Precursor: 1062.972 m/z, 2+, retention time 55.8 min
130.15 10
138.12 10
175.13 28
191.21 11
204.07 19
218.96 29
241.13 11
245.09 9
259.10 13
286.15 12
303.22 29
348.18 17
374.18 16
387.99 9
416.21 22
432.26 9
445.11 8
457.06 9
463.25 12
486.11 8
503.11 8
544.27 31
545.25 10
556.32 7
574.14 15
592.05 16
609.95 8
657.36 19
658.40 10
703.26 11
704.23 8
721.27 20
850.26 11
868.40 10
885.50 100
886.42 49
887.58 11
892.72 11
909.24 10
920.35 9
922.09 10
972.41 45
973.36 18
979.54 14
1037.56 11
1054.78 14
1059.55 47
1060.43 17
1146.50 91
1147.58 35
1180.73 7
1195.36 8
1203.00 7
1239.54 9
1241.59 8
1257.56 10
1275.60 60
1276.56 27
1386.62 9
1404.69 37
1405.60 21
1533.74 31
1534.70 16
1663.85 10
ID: FAEDEEEESSSPMLQIQR 99%
Mods: none; Calculated monoisotopic mass: 2123.9317 Da; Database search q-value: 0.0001; Measured neutral mass: 2123.929 Da
Explained peaks:
m/z 885.50: y7
m/z 1146.50: y10
m/z 1275.60: y11
m/z 886.42: y7 M+1
m/z 1059.55: y9
m/z 972.41: y8
m/z 1404.69: y12
m/z 1147.58: y10 M+1
m/z 1533.74: y13
m/z 544.27: y4
m/z 303.22: y2
m/z 218.96: b2
m/z 175.13: y1
m/z 1276.56: y11 M+1
m/z 416.21: y3
m/z 1405.60: y12 M+1
m/z 721.27: b6
m/z 657.36: y5
m/z 973.36: y8 M+1
m/z 348.18: b3
m/z 1060.43: y9 M+1
m/z 1534.70: y13 M+1
m/z 574.14: b5-H2O
m/z 463.25: b4
m/z 286.15: y2-NH3
m/z 191.21: a2
m/z 703.26: b6-H2O
m/z 850.26: b7
m/z 868.40: y7-NH3
m/z 1257.56: y11-H2O
m/z 658.40: y5 M+1
m/z 545.25: y4 M+1
m/z 1386.62: y12-H2O
m/z 445.11: b4-H2O

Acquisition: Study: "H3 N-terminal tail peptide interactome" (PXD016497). Sample: Xenopus laevis. Sample conditions: material: egg extract; extract: biotinylated H3.3 N-terminal tail peptide pull-down, streptavidin beads. Proteolysis was carried out with trypsin. Mass spectrometer: Orbitrap Fusion. Fragmentation method: HCD. Fragment masses are of low resolution, good to about 0.5 m/z.